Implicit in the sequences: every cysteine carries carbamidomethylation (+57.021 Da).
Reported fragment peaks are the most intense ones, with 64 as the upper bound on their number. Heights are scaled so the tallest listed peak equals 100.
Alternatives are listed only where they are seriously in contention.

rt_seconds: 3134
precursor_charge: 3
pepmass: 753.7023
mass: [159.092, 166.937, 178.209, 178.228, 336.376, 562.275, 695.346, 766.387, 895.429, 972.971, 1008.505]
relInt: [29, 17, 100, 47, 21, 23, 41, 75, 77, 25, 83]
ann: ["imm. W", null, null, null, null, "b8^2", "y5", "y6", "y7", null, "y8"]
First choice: WENHNK[GG]SLQLEAQTYQR (prob. 90%)
Formula: C97H147N31O32 | Error: +1.0 ppm | Bond coverage: 5 of 16 | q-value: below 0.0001 | Taxon: Homo sapiens

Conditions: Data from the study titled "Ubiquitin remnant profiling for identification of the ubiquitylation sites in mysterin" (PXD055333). Source organism: Homo sapiens. Conditions of this sample: strain: HEK293T; material: cells; extract: K-ε-GG ubiquitin remnant peptide enrichment. The proteins were cleaved with trypsin. Spectra were recorded on Orbitrap Fusion Lumos using HCD fragmentation.